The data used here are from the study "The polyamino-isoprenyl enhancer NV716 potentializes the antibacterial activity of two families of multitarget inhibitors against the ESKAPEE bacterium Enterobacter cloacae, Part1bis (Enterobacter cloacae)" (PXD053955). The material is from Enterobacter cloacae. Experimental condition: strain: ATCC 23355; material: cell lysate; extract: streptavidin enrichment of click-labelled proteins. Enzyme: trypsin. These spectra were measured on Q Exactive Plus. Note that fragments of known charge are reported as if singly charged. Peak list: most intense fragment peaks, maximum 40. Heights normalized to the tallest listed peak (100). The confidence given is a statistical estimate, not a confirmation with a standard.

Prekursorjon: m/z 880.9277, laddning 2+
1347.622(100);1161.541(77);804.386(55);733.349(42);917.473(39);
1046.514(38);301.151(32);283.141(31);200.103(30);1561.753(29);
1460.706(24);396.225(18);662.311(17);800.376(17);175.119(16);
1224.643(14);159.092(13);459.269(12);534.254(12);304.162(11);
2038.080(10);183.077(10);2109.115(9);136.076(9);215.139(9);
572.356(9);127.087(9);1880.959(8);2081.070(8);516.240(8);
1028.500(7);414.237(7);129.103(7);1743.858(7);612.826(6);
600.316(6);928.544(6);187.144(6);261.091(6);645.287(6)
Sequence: AQTLWDELAAQTEER
Assignment confidence: secure
Molecular formula: C75H117N21O28 | Monoisotopic mass: 1759.8377 Da | Precursor mass error: +1.8 ppm | Cleavages seen: 12 of 14 | Neutral mass: 1759.841 Da | Order not fixed by the main ion series: A1-Q2, T12-E13
Peak assignments:
1347.622(100) [y11];1161.541(77) [y10];804.386(55) [y7];733.349(42) [y6];917.473(39) [y8];
1046.514(38) [y9];301.151(32) [b3];283.141(31) [b3-H2O];200.103(30) [b2];1561.753(29) [y13];
1460.706(24) [y12];396.225(18) [b4-H2O];662.311(17) [y5];800.376(17) [none];175.119(16) [y1];
1224.643(14) [none];159.092(13) [W immonium];459.269(12) [none];534.254(12) [y4];304.162(11) [y2];
2038.080(10) [none];183.077(10) [b2-NH3];2109.115(9) [none];136.076(9) [none];215.139(9) [internal-TL];
572.356(9) [none];127.087(9) [none];1880.959(8) [none];2081.070(8) [none];516.240(8) [y4-H2O];
1028.500(7) [b9];414.237(7) [b4];129.103(7) [none];1743.858(7) [none];612.826(6) [none];
600.316(6) [b5];928.544(6) [none];187.144(6) [internal-TL-CO];261.091(6) [none];645.287(6) [y5-NH3]